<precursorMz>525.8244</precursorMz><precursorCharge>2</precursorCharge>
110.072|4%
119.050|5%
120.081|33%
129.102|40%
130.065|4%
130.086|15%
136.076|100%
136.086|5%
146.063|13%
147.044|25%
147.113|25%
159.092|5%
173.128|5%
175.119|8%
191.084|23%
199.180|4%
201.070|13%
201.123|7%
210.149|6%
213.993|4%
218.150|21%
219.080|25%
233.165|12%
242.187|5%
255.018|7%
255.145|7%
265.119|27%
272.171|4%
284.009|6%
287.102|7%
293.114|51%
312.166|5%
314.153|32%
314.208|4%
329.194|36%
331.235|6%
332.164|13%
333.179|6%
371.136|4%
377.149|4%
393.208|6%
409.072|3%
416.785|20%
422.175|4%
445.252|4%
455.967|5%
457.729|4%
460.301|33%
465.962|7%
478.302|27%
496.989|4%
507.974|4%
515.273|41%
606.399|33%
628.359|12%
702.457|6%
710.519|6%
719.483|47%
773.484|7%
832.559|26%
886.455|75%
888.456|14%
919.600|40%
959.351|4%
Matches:
1. MSLLKFLAK (99%)
PTMs: none
Formula: C50H87N11O11S
Monoisotopic mass: 1049.6307 Da
Bonds covered: 8 of 8
Protein match: Melanoma-associated antigen 10 (MAGEA10, P43363)
Stretches of unproven order: none
Ion assignments: imm. F (120.081); y1-H2O (129.102); y1-NH3 (130.086); y1 (147.113); a2 (191.084); b2-H2O (201.070); y2-NH3 (201.123); y2 (218.150); b2 (219.080); int LK (242.187); b3-H2O (314.153); y3-NH3 (314.208); y3 (331.235); b3 (332.164); y7^2 (416.785); b4 (445.252); y8^2 (460.301); y4 (478.302); y5 (606.399); y6-NH3 (702.457); y6 (719.483); y7 (832.559); y8 (919.600)

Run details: Organism(s): Homo sapiens. Cleavage enzyme: trypsin. The data were collected using HCD fragmentation.